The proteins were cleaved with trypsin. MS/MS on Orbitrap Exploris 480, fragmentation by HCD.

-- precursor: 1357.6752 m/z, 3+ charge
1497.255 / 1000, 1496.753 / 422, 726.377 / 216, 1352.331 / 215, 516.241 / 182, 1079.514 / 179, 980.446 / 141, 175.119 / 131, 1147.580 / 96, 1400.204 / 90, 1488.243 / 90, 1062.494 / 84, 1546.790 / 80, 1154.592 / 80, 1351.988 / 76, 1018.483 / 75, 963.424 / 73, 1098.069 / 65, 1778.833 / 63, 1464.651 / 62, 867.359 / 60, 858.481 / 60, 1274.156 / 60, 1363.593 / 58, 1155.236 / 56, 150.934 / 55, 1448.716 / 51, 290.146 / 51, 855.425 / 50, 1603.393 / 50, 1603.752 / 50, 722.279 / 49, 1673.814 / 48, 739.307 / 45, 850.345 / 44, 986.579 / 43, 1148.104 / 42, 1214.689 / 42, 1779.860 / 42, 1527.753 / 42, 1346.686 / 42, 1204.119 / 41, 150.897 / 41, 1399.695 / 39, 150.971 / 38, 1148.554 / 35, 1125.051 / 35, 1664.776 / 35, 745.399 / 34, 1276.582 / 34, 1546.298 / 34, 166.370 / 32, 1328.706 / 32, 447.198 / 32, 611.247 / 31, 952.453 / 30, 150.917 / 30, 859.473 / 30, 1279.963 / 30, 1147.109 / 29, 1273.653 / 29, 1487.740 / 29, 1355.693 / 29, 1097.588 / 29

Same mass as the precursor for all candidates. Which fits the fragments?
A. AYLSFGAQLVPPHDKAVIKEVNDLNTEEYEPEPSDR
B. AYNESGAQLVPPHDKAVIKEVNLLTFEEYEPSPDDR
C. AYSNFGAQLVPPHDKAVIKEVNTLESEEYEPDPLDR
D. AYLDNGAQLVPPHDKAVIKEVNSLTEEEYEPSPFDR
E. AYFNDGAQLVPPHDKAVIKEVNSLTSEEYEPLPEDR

The peptide is AYFNDGAQLVPPHDKAVIKEVNSLTSEEYEPLPEDR (E). Counting the matched b and y ions gives 3 for A, 3 for B, 4 for C, 2 for D and 23 for E.

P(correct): 0.99
Peak labels: 175.119: y1, 290.146: y2, 447.198: PPHD internal, 516.241: y4, 611.247: b5, 722.279: b7-NH3, 726.377: y6, 739.307: b7, 850.345: b8-NH3, 855.425: y7, 867.359: b8, 952.453: a9, 963.424: b9-NH3, 980.446: b9, 1018.483: y8, 1062.494: b10-NH3, 1079.514: b10, 1097.588: b20++, 1147.109: b21++, 1204.119: b22++, 1273.653: y22++, 1274.156: y22++ iso1, 1276.582: y10, 1351.988: precursor-NH3+++, 1352.331: precursor-NH3+++ iso1, 1363.593: y11, 1399.695: y24++, 1400.204: y24++ iso1, 1464.651: y12, 1487.740: y26-H2O++, 1488.243: y26-NH3++, 1496.753: y26++, 1497.255: y26++ iso1, 1546.298: y27++, 1546.790: y27++ iso1, 1664.776: y14, 1778.833: y15, 1779.860: y32-NH3++